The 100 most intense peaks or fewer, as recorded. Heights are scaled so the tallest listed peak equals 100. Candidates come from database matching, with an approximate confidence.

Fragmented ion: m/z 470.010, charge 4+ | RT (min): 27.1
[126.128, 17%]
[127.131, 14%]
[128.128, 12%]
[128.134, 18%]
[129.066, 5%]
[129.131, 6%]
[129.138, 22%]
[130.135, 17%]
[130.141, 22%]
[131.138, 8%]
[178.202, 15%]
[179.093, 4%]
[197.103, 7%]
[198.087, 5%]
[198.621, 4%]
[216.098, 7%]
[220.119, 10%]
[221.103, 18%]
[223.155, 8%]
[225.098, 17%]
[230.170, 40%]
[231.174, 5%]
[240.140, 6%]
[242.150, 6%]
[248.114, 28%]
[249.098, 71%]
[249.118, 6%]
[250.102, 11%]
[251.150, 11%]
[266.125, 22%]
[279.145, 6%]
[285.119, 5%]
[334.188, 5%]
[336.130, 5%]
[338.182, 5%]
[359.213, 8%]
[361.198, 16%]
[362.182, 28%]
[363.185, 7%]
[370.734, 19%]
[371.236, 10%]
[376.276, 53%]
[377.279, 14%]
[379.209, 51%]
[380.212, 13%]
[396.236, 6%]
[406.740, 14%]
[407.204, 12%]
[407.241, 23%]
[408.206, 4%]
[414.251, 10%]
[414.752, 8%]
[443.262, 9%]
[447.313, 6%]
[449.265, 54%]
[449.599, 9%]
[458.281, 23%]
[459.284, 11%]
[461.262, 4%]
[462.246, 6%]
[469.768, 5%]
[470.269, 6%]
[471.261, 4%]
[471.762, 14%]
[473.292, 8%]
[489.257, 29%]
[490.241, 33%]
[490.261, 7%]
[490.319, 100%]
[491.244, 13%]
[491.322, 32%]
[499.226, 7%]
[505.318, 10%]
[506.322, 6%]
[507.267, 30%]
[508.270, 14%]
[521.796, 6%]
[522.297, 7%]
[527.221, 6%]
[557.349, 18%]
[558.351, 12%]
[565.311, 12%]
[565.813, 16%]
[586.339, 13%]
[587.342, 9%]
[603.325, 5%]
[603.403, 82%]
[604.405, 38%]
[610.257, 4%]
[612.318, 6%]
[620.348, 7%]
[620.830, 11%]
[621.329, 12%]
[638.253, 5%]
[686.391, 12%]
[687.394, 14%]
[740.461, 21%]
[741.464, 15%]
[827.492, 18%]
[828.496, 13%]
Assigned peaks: 376.276 (y1 +K(+229.16)); 490.319 (y2 +N); 603.403 (y3 +L); 740.461 (y4 +H); 370.734 (y4^2); 827.492 (y5 +S); 414.251 (y5^2); 521.796 (y7^2 +SQ); 565.311 (y8^2 +S); 266.125 (b2 +QH); 379.209 (b3 +L); 507.267 (b4 +Q); 620.348 (b5 +I); 473.292 (y2-NH3); 620.830 (y9-NH3^2); 248.114 (b2-H2O); 249.098 (b2-NH3); 361.198 (b3-H2O); 362.182 (b3-NH3); 489.257 (b4-H2O); 490.241 (b4-NH3); 603.325 (b5-NH3); 197.103 (int(SH-CO)); 198.087 (int(QS-H2O)); 216.098 (int(QS)); 223.155 (int(HL-CO)); 225.098 (int(SH)); 242.150 (int(LQ)); 251.150 (int(HL)); 338.182 (int(SHL)); 230.170 (tag ion); 126.128 (tag reporter); 127.131 (tag reporter); 128.128 (tag reporter); 128.134 (tag reporter); 129.131 (tag reporter); 129.138 (tag reporter); 130.135 (tag reporter); 130.141 (tag reporter); 131.138 (tag reporter); 231.174 (tag ion isotope); 249.118 (b2-H2O isotope); 250.102 (b2-NH3 isotope); 363.185 (b3-NH3 isotope); 371.236 (y4^2 isotope); 377.279 (y1 isotope); 380.212 (b3 isotope); 414.752 (y5^2 isotope); 490.261 (b4-H2O isotope); 491.244 (b4-NH3 isotope); 491.322 (y2 isotope); 508.270 (b4 isotope); 522.297 (y7^2 isotope); 565.813 (y8^2 isotope); 604.405 (y3 isotope); 621.329 (y9-NH3^2 isotope); 741.464 (y4 isotope); 828.496 (y5 isotope)
Peptide: QHLQIQSSQSHLNK(+229.16), firm, 99%
Mods: a TMT 6/10/11-plex tag on K14
Cleavages seen: 11 of 13
Organism: Mus musculus

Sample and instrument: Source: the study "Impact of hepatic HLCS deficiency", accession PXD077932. Taxonomy: Mus musculus. Recorded for this sample: run type: fraction series; material: liver; genotype: Hlcs floxed; time: 24 h fasted; tmt mix: eGFP-injected control and iCre-injected Hlcs liver knockout; fraction: 19. Enzymatic digestion was performed using trypsin. Which instrument and fragmentation? Orbitrap Fusion Lumos and HCD.